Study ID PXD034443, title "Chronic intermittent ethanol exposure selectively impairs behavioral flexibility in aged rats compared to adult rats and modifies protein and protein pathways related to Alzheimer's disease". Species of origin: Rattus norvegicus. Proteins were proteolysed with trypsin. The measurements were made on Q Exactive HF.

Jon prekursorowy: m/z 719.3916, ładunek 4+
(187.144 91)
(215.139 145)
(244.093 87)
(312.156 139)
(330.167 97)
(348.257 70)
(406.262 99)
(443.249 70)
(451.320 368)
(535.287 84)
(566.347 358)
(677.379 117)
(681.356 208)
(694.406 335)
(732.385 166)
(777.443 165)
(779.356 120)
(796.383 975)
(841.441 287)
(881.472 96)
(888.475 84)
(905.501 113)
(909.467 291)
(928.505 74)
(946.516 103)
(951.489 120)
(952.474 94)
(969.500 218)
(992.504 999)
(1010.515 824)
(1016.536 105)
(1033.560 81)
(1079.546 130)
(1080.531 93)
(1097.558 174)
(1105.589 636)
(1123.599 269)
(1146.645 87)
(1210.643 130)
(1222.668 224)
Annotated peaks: {"y1": 451.32, "y2": 566.35, "y3": 694.41, "y4": 841.44, "y5": 969.50, "y6": 1097.56, "y7": 1210.64, "b1": 406.26, "b3": 681.36, "b4": 796.38, "b5": 909.47, "b6": 1010.52, "b7": 1123.60, "b8": 1222.67, "y3-NH3": 677.38, "y4-CH4SO": 777.44, "y5-CH4SO": 905.50, "y5-H2O": 951.49, "y5-NH3": 952.47, "y6-CH4SO": 1033.56, "y6-H2O": 1079.55, "y6-NH3": 1080.53, "y7-CH4SO": 1146.65, "b2-H2O": 535.29, "b4-CH4SO": 732.39, "b4-NH3": 779.36, "b6-CH4SO": 946.52, "b6-H2O": 992.50, "b7-H2O": 1105.59, "a5": 881.47, "int. IT-CO": 187.14, "int. IT": 215.14, "int. QD": 244.09, "int. DIT-H2O": 312.16, "int. DIT": 330.17, "int. DITL": 443.25}
Sequence: (+304.21)-TM(+15.99)QDITLVVETLLQQM(+15.99)QDK(+304.21)
Estimated probability: 99%
Monoisotopic mass: 2873.5375 Da
Precursor mass error: -0.1 ppm
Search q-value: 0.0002
Protein match: Heat shock factor-binding protein 1 (Hsbp1, Q8K3X8)
Protein's organism: Rattus norvegicus